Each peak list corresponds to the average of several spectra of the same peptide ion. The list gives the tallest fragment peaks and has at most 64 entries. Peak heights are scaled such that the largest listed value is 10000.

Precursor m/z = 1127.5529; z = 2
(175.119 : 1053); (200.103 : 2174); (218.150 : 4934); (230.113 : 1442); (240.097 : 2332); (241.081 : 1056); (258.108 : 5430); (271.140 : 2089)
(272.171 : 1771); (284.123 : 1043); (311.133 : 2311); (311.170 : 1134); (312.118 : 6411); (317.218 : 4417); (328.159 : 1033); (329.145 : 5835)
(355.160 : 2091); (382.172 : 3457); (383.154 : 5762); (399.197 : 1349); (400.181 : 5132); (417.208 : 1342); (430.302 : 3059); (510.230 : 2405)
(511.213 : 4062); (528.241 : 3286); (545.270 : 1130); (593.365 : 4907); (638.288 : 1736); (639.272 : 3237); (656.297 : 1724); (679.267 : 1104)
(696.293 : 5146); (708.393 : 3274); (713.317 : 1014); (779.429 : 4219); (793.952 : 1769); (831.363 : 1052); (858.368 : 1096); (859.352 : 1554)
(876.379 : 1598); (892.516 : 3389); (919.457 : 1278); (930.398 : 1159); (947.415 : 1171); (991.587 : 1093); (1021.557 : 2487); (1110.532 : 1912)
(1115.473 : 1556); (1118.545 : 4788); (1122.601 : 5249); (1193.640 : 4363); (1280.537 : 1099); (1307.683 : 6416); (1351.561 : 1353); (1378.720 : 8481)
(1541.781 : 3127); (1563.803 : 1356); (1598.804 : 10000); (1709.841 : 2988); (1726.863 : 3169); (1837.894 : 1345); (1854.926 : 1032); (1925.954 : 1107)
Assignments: y2 +AK (218.150), y3 +V (317.218), y4 +L (430.302), y5 +Y (593.365), y6 +D (708.393), y7 +A (779.429), y8 +L (892.516), y9 +E (1021.557), y10 +T (1122.601), y11 +A (1193.640), y12 +N (1307.683), y13 +A (1378.720), y14 +Y (1541.781), y15 +G (1598.804), y16 +Q (1726.863), y17 +Q (1854.926), y18 +A (1925.954), b2 +QE (258.108), b3 +A (329.145), b4 +A (400.181), b5 +Q (528.241), b6 +Q (656.297), b7 +G (713.317), b8 +Y (876.379), b9 +A (947.415), y16-NH3 (1709.841), y17-NH3 (1837.894), y17-NH3++ (919.457), b2-H2O (240.097), b2-NH3 (241.081), b3-H2O (311.133), b3-NH3 (312.118), b4-H2O (382.172), b4-NH3 (383.154), b5-H2O (510.230), b5-NH3 (511.213), b6-H2O (638.288), b6-NH3 (639.272), b7-NH3 (696.293), b8-H2O (858.368), b8-NH3 (859.352), b9-NH3 (930.398), b11-NH3 (1115.473), a2 (230.113), parent-H2O++ (1118.545), internal AQ (200.103), internal AAQ (271.140), internal AQQ (328.159), internal AAQQ (399.197)
Rank 1: QEAAQQGYANATELADYLVAK
P(correct): 99%
Mods: none | Matched intensity: 89% | Backbone bonds with an ion: 18 of 20 | Protein match: Argininosuccinate lyase (argH, P11447) | Location: 357-377

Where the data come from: Sample: Escherichia coli. Ions fragmented via HCD.